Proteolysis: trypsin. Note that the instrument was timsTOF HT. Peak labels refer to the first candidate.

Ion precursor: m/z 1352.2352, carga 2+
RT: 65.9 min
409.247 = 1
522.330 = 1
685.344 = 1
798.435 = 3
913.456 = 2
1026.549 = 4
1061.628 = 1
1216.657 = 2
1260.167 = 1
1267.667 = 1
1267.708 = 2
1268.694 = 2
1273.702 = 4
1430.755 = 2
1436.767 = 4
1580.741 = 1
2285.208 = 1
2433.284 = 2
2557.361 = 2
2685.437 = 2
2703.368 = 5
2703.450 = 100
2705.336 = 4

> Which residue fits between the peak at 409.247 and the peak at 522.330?
The step is 113.083; leucine or isoleucine (L/I) has residue mass 113.084 and matches it.

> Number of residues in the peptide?
The peptide is 24 residues long.

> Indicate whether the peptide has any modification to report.
Yes, the peptide bears deamidation on N15.

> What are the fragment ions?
{"y3 +YVK": 409.247, "y4 +L": 522.330, "y9": 1061.628, "y11 +PN(deam)": 1273.702, "y12 +Y": 1436.767, "y21^2+": 1216.657, "y22^2+ +S": 1260.167, "b7": 685.344, "b8 +L": 798.435, "b9 +D": 913.456, "b10 +I": 1026.549, "b12 +QI": 1267.708, "b13 +Y": 1430.755, "b23": 2557.361, "precursor": 2703.450}

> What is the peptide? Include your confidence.
LASPSTQLDIQIYPN(deam)PVTEILYVK
Conf.: 95%
Not ruled out: none close

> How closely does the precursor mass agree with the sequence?
Computed m/z 1352.2282, giving +5.2 ppm error.

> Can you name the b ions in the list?
b7, b8, b9, b10, b12, b13 and b23.